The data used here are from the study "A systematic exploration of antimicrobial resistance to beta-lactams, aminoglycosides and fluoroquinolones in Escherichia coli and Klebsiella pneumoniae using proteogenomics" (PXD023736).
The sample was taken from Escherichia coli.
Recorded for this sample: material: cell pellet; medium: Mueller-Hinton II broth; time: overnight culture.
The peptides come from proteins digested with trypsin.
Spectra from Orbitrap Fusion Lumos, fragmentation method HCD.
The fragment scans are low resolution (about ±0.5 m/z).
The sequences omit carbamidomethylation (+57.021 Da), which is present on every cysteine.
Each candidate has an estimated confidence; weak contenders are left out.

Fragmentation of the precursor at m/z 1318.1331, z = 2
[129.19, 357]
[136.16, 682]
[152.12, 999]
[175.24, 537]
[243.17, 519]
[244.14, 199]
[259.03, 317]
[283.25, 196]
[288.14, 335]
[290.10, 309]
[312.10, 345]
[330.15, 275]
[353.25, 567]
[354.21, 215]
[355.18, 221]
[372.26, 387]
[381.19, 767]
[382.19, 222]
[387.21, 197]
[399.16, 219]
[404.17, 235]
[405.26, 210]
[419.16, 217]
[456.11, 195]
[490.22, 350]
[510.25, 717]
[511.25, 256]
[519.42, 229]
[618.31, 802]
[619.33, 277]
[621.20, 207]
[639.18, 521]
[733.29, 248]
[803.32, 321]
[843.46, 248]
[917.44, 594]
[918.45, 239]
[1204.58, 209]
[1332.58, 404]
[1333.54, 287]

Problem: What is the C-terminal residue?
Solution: Arginine (R)

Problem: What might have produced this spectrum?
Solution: [Gln->pyro-Glu]-QGVLEEFGVTM[Oxidation]IGATADAIDKAEDR - very strong, 99%

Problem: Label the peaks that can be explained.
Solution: y1 = 175.24 | y2 = 290.10 | b4 = 381.19 | b4 isotope = 382.19 | y3 = 419.16 | y4 = 490.22 | b5 = 510.25 | b5 isotope = 511.25 | y5 = 618.31 | y5 isotope = 619.33 | b6-H2O = 621.20 | b6 = 639.18 | y6 = 733.29 | b8 = 843.46 | y8 = 917.44 | y8 isotope = 918.45 | y11 = 1204.58 | y13 = 1332.58 | y13 isotope = 1333.54

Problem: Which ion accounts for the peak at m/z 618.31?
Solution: m/z 618.31 is y5: the last 5 residues (KAEDR), charge 1+.